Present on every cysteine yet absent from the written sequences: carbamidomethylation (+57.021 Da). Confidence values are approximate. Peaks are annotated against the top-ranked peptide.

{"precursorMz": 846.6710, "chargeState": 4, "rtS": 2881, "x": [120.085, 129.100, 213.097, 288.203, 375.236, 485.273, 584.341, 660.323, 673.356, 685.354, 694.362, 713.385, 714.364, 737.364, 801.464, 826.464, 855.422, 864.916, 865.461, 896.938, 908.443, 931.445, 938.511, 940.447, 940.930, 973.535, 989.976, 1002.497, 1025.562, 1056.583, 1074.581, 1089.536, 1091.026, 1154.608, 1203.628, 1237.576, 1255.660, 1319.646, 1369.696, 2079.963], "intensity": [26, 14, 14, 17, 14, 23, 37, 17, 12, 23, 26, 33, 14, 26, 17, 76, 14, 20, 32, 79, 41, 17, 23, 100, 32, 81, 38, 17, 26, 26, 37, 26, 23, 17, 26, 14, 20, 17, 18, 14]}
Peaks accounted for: 288.20 y2, 375.24 y3, 737.36 y6, 865.46 y7, 1089.54 y9, 1319.65 y11, 660.32 y11++, 896.94 y16++, 940.45 y17++, 989.98 y18++, 1091.03 y20++, 485.27 b4, 584.34 b5, 713.39 b6, 826.46 b7, 973.54 b8, 1074.58 b9, 1203.63 b10, 801.46 y7-CH4SO, 938.51 y8-CH4SO, 908.44 y17-CH4SO++, 931.45 y17-H2O++, 1056.58 b9-H2O, 694.36 b12-H2O++
Possible identities:
* KQVEVELFTETTVSGSSEITESHKQSM(+15.99)SLR 99%
Molecular formula: C142H235N39O54S
Calculated mass: 3382.6562 Da
Precursor error: -0.4 ppm
Cleavages seen: 16 of 29

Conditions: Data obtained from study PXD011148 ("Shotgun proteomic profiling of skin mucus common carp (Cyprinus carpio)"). Sample from Cyprinus carpio. The sample: material: skin mucus; treatment: non-exposed control; group: non-exposed control. Digestion protease: trypsin. Which instrument? TripleTOF 5600.